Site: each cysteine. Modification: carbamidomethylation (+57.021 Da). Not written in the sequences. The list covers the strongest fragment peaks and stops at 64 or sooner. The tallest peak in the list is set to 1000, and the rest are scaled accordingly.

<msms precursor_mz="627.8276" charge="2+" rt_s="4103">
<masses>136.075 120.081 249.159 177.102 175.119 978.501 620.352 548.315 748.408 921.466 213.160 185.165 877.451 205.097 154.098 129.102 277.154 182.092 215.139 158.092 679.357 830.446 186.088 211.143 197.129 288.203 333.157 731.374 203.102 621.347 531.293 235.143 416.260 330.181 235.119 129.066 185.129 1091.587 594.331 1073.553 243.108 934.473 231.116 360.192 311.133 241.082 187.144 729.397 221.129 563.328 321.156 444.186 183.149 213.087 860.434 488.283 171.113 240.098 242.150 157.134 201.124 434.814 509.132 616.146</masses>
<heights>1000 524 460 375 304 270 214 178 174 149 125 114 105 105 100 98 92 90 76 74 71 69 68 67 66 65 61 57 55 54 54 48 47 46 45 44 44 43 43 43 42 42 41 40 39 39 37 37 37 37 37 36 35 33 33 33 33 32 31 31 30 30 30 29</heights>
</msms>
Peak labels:
- F immonium, 120.081
- Y immonium, 136.075
- y1-NH3, 158.092
- y1, 175.119
- int(GF-CO), 177.102
- int(QG), 186.088
- int(LT-CO), 187.144
- int(LT-H2O), 197.129
- int(GF), 205.097
- int(LT), 215.139
- int(QI), 242.150
- a2, 249.159
- b2, 277.154
- y2, 288.203
- int(QGF), 333.157
- b3-H2O, 360.192
- y3, 416.260
- y4, 563.328
- y5, 620.352
- y6-NH3, 731.374
- y6, 748.408
- y7-NH3, 860.434
- y7, 877.451
- y8, 978.501
- y9, 1091.587
Top hit: YLTEQGFQIR [very strong]
Molecular formula: C57H87N15O17; Error: +0.2 ppm; Matched intensity: 66%; Protein match: DNA-binding dual transcriptional regulator OmpR (ompR, B4EZJ3); Organism: Proteus mirabilis

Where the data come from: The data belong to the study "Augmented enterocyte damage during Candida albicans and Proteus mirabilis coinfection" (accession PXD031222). The study's record names Candida albicans and Proteus mirabilis HI4320. Sample details: strain: HI4320; medium: KBM cell culture medium; treatment: none (unconditioned medium); time: 5 h. Digestion: trypsin. Instrument of acquisition: Q Exactive HF.